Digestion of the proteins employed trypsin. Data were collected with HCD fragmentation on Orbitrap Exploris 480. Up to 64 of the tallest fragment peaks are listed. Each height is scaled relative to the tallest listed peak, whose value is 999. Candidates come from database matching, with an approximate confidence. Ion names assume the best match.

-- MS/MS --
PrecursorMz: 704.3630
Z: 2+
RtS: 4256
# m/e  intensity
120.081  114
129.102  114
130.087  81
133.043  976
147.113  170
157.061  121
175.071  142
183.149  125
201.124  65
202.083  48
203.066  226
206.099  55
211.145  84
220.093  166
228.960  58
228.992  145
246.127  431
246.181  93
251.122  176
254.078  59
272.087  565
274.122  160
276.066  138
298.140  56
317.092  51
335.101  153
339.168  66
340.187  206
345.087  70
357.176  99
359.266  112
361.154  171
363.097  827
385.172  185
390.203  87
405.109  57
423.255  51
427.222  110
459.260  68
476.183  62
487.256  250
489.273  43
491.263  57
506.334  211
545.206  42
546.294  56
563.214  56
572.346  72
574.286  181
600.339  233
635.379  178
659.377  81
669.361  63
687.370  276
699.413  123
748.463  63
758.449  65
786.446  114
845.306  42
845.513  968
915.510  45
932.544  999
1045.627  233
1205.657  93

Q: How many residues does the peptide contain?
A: 12 residues long.

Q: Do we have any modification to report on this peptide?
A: Yes. On the peptide: carbamidomethylation on C3.

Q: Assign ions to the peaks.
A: y1 at 147.11; y2 at 246.18; y3 at 359.27; y4 at 506.33; y5 at 635.38; y6 at 748.46; y7 at 845.51; y7++ at 423.26; y8 at 932.54; y9 at 1045.63; y10 at 1205.66; b2 at 203.07; b3 at 363.10; b4 at 476.18; b5 at 563.21; y1-H2O at 129.10; y1-NH3 at 130.09; y8-NH3 at 915.51; b3-H2O at 345.09; b5-H2O at 545.21; a2 at 175.07; a3 at 335.10; internal PI-CO at 183.15; internal LS at 201.12; internal PI at 211.15; internal C[Carbamidomethyl]L-CO at 246.13; internal C[Carbamidomethyl]L at 274.12; internal DC[Carbamidomethyl] at 276.07; internal PIE at 340.19; internal C[Carbamidomethyl]LS at 361.15; internal IEF at 390.20; internal PIEF at 487.26; internal EFLV at 489.27; internal PIEFL at 600.34; imm(F) at 120.08; imm(C(cam)) at 133.04

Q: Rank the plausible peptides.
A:
1. SDC[Carbamidomethyl]LSPIEFLVK (99%)

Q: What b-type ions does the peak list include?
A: b2, b3, b4 and b5.

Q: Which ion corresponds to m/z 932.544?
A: m/z 932.544 = y8; the last 8 residues (SPIEFLVK), charge 1+.

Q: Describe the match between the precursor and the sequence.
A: The calculated m/z is 704.3631, so the error is -0.1 ppm.

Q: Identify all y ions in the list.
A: y1, y2, y3, y4, y5, y6, y7, y8, y9 and y10.